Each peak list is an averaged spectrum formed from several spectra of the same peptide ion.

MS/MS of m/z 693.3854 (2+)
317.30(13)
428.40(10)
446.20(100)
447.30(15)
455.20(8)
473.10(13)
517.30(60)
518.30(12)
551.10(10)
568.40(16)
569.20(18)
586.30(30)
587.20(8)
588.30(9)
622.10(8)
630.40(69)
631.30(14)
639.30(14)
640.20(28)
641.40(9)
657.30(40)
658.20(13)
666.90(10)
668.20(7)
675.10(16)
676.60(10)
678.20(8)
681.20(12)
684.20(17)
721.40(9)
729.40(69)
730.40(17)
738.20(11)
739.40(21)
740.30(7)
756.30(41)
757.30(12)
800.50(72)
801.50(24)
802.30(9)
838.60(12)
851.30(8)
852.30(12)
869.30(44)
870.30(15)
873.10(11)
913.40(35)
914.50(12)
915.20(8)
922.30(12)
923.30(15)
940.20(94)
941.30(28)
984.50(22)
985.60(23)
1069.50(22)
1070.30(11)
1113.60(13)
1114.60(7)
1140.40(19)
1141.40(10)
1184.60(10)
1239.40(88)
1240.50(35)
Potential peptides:
- SNAEALAVIAEAVK: confident, 99%
PTMs: none; Backbone bonds with an ion: 12 of 13; Stretches of unproven order: S1-N2
Assignments:
| m/z | ion |
|---|---|
| 317.30 | y3+ |
| 446.20 | y4+ |
| 447.30 | y4+ 13C |
| 455.20 | b5-H2O+ |
| 473.10 | b5+ |
| 517.30 | y5+ |
| 518.30 | y5+ 13C |
| 569.20 | b6-NH3+ |
| 586.30 | b6+ |
| 587.20 | b6+ 13C |
| 630.40 | y6+ |
| 631.30 | y6+ 13C |
| 639.30 | b7-H2O+ |
| 640.20 | b7-NH3+ |
| 657.30 | b7+ |
| 658.20 | b7+ 13C |
| 684.20 | prec-H2O++ |
| 729.40 | y7+ |
| 730.40 | y7+ 13C |
| 738.20 | b8-H2O+ |
| 739.40 | b8-NH3+ |
| 740.30 | b8-NH3+ 13C |
| 756.30 | b8+ |
| 757.30 | b8+ 13C |
| 800.50 | y8+ |
| 801.50 | y8+ 13C |
| 851.30 | b9-H2O+ |
| 852.30 | b9-NH3+ |
| 869.30 | b9+ |
| 870.30 | b9+ 13C |
| 913.40 | y9+ |
| 914.50 | y9+ 13C |
| 922.30 | b10-H2O+ |
| 984.50 | y10+ |
| 1069.50 | b11+ |
| 1070.30 | b11+ 13C |
| 1113.60 | y11+ |
| 1114.60 | y11+ 13C |
| 1140.40 | b12+ |
| 1141.40 | b12+ 13C |
| 1184.60 | y12+ |
| 1239.40 | b13+ |
| 1240.50 | b13+ 13C |

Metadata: Biological source: Escherichia coli. For these spectra the fragmentation method was CID. Expect fragment mass errors of up to 0.5 m/z.